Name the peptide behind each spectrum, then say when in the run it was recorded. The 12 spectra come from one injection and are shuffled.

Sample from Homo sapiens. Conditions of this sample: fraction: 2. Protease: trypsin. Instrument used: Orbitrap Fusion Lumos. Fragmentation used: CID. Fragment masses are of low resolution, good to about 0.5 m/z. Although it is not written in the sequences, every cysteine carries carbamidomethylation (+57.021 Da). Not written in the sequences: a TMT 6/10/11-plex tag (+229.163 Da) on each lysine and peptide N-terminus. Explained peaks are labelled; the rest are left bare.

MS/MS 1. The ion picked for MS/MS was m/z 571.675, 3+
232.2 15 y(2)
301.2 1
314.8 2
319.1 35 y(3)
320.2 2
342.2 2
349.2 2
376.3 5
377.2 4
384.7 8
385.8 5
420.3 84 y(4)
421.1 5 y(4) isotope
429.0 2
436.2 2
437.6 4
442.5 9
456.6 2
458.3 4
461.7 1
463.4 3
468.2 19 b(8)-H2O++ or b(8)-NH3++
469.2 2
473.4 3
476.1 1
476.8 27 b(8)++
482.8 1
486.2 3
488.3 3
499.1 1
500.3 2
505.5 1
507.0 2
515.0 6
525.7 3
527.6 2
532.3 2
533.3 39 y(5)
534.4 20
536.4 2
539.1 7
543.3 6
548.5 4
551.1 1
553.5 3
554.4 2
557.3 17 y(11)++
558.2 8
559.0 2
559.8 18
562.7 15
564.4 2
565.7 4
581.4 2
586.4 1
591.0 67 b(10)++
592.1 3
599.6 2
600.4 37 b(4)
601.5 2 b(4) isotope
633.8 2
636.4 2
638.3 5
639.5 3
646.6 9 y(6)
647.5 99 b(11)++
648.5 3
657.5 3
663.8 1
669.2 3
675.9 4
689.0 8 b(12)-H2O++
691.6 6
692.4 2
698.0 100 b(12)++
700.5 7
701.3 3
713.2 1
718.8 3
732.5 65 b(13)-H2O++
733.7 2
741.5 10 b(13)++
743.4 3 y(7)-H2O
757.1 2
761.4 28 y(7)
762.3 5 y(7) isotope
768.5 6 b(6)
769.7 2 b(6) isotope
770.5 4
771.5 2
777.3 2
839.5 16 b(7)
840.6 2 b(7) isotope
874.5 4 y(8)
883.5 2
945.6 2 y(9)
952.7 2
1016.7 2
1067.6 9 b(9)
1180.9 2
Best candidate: LTGVPAALDLITSGR
Certainty: confident
RT: 131.6 min

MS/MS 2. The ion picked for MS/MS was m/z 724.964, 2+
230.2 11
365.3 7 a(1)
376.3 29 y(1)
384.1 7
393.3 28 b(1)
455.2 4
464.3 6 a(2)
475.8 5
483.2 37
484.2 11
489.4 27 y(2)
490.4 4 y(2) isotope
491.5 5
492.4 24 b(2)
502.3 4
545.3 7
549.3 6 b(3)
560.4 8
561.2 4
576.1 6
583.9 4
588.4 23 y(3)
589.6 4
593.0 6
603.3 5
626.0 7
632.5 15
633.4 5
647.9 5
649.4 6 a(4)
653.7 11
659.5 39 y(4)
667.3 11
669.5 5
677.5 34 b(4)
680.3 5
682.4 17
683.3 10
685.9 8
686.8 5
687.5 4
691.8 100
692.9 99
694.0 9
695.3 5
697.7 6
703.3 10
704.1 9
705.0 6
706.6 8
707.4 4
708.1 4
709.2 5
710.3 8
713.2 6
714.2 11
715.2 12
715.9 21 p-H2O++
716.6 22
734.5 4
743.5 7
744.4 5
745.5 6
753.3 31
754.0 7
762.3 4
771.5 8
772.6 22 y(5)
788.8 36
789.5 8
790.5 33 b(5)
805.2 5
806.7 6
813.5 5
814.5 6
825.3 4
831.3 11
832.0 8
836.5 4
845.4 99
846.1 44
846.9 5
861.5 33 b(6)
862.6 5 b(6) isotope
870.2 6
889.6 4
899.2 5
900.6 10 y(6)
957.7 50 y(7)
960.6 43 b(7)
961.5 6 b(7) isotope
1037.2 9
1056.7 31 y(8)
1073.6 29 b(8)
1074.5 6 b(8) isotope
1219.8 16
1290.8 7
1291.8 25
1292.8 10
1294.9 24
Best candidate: YVGQLAVLK
Certainty: confident
RT: 92.4 min

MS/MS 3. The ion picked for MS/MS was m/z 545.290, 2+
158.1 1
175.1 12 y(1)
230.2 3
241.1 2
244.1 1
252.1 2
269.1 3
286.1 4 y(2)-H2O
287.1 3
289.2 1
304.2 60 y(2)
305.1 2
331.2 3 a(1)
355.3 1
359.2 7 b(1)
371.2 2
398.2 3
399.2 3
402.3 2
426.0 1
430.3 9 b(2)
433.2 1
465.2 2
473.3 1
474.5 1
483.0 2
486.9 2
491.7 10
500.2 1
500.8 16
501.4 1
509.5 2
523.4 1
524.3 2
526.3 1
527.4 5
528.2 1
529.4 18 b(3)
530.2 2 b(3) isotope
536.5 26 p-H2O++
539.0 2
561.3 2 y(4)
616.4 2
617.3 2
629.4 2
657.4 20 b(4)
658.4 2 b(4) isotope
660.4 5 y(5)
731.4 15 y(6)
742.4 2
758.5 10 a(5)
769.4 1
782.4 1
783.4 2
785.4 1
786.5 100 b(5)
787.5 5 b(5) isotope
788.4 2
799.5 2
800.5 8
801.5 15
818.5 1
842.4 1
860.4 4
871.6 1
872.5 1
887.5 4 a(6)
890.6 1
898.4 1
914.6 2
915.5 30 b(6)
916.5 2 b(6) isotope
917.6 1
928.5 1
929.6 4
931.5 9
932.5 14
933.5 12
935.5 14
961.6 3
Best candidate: EAVQEER
Certainty: confident
RT: 13.2 min

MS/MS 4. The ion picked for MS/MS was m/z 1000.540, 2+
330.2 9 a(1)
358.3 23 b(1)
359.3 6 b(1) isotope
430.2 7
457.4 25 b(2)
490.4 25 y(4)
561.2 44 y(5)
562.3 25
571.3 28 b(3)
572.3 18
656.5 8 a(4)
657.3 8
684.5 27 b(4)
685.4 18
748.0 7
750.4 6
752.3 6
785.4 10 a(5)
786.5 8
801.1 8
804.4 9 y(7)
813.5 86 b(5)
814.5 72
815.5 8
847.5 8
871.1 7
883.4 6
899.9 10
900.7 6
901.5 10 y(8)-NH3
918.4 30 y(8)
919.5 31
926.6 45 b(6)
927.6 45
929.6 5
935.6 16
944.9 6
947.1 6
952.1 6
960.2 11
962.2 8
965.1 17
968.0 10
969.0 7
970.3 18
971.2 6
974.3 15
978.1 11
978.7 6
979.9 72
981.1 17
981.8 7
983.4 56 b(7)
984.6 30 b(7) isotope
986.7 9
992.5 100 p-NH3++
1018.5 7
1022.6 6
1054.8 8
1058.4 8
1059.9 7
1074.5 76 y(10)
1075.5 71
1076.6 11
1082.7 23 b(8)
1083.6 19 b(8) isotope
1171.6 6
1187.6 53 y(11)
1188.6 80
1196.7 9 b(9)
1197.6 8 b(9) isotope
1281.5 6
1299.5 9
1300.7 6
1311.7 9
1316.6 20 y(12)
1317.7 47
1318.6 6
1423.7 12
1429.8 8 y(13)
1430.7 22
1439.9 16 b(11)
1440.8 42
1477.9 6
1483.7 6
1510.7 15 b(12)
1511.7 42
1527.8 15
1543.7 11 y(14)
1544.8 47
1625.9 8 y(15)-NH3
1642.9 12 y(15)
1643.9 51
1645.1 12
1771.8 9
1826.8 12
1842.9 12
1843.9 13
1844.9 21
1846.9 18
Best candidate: QVNLEIGVNNEAPFAR
Certainty: confident
RT: 96.4 min

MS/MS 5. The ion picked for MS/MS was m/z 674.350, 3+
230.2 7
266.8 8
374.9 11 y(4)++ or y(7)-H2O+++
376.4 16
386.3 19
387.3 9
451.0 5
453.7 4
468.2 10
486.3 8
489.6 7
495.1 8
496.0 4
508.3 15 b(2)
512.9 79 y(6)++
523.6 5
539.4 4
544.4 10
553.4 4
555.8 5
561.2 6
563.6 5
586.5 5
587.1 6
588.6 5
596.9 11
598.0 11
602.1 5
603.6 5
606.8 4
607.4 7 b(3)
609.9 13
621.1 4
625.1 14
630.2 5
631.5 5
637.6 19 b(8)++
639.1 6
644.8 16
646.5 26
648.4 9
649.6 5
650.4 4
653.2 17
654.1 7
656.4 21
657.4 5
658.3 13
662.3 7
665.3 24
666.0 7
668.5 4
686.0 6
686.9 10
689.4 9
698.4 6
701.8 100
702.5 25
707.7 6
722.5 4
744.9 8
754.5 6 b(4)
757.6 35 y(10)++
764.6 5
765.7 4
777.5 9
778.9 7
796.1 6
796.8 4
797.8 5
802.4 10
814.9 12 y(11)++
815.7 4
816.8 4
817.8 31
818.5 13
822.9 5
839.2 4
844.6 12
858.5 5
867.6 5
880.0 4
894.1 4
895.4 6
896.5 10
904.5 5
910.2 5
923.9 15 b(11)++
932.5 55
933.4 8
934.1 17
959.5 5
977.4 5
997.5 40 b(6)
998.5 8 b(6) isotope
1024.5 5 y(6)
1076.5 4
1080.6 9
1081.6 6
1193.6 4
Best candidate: YDVFQDFESEKR
Certainty: confident
RT: 92.3 min

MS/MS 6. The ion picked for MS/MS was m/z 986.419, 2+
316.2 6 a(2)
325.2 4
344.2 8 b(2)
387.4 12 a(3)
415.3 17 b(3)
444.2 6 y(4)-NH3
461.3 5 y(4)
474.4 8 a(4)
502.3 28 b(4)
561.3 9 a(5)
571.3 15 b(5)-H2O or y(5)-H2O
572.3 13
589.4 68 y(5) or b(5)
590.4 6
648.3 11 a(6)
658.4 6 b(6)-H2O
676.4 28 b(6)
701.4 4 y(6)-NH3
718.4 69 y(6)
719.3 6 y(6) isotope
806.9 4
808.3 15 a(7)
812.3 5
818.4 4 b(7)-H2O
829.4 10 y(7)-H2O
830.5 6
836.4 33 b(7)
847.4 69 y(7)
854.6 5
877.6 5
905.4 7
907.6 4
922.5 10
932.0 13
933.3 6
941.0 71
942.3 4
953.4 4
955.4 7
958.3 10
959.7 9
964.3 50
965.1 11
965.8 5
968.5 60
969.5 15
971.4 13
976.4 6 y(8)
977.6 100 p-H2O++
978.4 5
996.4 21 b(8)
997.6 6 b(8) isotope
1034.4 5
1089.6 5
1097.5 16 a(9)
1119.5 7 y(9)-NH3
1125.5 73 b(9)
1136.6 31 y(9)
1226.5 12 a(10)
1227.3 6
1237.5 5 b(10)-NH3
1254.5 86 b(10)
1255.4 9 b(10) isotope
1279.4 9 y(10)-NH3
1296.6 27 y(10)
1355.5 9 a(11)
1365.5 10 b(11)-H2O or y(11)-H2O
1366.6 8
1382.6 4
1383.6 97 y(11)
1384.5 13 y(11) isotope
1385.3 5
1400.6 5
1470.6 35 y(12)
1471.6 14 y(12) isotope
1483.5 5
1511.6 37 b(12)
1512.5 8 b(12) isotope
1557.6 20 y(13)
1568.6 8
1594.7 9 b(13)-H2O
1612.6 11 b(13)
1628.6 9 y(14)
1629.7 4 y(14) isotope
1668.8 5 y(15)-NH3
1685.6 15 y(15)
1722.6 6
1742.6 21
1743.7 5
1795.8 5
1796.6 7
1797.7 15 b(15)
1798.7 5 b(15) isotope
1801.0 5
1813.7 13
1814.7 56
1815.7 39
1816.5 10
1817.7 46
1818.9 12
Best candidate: GGASSSCCEEEQTQGR
Certainty: confident
RT: 10.1 min

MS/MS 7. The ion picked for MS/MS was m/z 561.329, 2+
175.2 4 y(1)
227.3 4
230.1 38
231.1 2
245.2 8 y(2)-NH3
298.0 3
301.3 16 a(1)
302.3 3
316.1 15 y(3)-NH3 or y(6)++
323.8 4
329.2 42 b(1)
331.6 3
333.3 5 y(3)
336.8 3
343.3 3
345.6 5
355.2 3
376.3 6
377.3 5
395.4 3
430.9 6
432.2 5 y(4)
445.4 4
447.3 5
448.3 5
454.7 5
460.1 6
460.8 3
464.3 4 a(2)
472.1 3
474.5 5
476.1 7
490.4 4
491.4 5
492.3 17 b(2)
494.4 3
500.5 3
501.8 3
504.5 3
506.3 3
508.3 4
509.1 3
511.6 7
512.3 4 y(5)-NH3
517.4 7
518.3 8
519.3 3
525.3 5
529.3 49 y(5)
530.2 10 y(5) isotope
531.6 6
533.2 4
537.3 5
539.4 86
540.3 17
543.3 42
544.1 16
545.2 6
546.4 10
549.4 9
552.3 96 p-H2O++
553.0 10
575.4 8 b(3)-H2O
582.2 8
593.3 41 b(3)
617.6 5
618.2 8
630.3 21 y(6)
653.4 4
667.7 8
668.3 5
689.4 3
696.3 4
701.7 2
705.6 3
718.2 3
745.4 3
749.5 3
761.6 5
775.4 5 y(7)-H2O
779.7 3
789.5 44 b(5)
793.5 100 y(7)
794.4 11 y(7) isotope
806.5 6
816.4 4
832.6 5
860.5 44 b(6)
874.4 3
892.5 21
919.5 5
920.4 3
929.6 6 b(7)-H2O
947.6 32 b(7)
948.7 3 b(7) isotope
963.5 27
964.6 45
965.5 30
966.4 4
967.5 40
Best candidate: VYTPVASR
Certainty: confident
RT: 38.7 min

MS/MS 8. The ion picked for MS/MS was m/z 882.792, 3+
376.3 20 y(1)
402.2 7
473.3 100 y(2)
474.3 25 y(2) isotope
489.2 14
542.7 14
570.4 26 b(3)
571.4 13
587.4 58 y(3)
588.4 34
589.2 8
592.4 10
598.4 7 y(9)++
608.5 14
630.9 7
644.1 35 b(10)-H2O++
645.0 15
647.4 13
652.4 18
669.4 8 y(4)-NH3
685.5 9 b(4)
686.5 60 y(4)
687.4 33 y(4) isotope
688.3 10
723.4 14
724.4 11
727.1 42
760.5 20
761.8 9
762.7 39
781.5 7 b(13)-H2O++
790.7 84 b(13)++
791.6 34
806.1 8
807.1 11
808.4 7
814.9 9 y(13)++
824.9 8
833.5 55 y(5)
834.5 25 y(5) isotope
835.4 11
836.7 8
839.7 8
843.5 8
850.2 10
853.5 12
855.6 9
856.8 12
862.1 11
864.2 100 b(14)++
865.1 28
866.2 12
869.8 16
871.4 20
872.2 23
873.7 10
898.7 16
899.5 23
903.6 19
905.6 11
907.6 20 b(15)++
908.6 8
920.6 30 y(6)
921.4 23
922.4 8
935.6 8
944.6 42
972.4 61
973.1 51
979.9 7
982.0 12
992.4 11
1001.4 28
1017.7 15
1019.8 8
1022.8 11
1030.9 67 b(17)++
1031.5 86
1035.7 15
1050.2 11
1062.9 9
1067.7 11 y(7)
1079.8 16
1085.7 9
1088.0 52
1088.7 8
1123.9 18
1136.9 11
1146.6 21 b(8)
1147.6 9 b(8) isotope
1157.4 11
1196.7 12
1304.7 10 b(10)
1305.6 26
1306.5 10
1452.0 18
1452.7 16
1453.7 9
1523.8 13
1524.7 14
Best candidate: NLIDSMDQSAFAGFSFVNPK
Certainty: confident
RT: 149.0 min

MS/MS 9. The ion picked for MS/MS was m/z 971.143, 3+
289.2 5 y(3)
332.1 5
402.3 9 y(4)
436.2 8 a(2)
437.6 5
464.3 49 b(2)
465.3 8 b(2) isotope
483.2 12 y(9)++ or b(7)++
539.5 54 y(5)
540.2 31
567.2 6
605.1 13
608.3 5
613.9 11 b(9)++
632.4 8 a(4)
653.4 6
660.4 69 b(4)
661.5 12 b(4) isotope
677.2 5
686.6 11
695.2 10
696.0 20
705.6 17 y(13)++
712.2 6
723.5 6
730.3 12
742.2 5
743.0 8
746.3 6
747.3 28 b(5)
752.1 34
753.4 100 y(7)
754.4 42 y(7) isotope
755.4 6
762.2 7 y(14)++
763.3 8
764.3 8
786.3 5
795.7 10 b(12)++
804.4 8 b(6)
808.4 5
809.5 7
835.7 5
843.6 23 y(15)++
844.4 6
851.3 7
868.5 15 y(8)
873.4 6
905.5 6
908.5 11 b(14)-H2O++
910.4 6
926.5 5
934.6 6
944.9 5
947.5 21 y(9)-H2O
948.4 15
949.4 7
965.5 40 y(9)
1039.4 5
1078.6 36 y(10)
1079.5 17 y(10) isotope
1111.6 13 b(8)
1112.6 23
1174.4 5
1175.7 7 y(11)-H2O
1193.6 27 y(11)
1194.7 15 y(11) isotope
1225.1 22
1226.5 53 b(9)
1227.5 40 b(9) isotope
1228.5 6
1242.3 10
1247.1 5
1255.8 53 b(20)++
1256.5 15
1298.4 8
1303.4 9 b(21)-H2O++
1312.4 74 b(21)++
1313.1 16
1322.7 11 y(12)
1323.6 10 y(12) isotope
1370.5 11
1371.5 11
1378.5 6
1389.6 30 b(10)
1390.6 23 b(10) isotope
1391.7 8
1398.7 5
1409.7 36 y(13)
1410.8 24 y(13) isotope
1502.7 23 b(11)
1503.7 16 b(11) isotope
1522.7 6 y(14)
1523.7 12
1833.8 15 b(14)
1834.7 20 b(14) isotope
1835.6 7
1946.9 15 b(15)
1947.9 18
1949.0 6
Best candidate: AYPVSGCFDYLSEDLPDTIHIGGR
Certainty: confident
RT: 125.0 min

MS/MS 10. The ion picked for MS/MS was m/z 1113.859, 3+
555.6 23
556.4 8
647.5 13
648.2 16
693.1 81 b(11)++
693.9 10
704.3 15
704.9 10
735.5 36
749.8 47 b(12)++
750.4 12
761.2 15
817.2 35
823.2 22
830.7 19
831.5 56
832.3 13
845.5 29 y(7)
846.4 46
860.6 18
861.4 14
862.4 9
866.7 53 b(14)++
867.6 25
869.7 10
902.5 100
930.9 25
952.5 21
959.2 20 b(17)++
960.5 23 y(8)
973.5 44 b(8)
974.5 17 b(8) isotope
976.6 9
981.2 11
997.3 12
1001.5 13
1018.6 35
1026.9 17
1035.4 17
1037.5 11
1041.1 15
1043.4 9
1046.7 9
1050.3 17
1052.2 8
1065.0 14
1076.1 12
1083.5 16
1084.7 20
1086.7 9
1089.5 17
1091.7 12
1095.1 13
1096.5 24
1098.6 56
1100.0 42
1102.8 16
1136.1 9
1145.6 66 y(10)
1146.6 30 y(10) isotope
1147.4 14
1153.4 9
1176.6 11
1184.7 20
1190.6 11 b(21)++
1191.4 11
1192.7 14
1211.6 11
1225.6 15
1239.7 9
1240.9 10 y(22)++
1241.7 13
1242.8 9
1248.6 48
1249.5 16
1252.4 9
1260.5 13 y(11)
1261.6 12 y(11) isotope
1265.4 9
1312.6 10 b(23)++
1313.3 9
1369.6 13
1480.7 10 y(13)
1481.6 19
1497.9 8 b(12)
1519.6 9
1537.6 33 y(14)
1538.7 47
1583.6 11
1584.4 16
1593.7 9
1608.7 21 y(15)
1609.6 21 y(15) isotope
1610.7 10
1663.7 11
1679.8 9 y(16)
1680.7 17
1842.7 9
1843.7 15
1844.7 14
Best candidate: SGAGVCVLHNCIYAAGGYDGQDQLNSVER
Certainty: confident
RT: 83.8 min

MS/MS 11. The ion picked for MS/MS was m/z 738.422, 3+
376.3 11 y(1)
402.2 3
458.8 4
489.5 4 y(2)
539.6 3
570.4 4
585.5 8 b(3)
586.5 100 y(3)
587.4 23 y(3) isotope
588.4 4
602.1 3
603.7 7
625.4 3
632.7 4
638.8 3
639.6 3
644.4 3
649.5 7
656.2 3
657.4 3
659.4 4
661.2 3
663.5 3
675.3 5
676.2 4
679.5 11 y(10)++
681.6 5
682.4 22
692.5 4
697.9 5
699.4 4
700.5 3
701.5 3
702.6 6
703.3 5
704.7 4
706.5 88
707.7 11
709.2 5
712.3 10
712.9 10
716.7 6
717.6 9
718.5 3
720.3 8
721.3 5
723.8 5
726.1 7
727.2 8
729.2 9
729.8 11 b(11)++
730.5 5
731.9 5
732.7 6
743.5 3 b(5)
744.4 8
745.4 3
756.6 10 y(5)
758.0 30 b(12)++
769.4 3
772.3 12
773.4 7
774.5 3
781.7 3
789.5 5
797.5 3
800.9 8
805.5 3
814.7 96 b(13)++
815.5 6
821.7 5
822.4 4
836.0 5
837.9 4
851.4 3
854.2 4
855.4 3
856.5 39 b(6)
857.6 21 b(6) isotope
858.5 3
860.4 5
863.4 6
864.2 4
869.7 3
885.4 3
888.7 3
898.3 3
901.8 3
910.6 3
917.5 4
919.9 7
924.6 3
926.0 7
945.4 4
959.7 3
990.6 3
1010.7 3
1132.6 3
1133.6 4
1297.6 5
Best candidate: NQLSALPACLCGLPLK
Certainty: confident
RT: 124.6 min

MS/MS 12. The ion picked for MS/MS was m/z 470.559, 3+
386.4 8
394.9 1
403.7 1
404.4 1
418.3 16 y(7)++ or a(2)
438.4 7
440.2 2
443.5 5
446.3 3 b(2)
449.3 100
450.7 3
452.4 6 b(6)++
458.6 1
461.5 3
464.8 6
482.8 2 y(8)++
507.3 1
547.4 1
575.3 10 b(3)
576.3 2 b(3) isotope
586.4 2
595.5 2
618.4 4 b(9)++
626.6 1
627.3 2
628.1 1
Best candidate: SEEGRDM[Oxidation]ANR
Certainty: confident
RT: 6.6 min